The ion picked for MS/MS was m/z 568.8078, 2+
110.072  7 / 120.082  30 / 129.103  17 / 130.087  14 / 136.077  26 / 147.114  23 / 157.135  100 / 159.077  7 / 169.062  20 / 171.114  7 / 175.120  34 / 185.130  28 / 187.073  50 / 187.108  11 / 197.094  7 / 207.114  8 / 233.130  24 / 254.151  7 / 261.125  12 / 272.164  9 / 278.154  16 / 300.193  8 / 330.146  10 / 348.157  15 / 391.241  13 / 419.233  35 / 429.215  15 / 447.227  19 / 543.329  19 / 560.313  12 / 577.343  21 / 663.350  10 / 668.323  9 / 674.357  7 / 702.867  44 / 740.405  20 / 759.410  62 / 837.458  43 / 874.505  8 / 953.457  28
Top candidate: EGLPYSVIMK (0.99)
Modified residues: none
Molecular formula: C52H85N11O15S
Calculated monoisotopic mass: 1135.5947 Da
Error: +5.6 ppm
Bond coverage: 7 of 9
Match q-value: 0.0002
Protein match: RNA-binding protein RMD9, mitochondrial (RMD9, Q5A2V2)
Observed mass: 1135.601 Da
Residues whose order the peaks leave open: E1-G2, S6-V7
Ion assignments: {"y1-H2O": 129.103, "y1-NH3": 130.087, "Imm-Y": 136.077, "y1": 147.114, "a2": 159.077, "b2-H2O": 169.062, "b2": 187.073, "y2-NH3": 261.125, "a3": 272.164, "y2": 278.154, "int SVI": 300.193, "int PYS-H2O": 330.146, "int PYS": 348.157, "y3": 391.241, "y7²⁺": 419.233, "int PYSV": 447.227, "y5-NH3": 560.313, "y5": 577.343, "y6": 740.405, "y7": 837.458}

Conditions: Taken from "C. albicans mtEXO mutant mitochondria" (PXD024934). The sample derives from Candida albicans. Proteolysis: trypsin. The instrument was LTQ Orbitrap Elite, and the fragmentation method was HCD.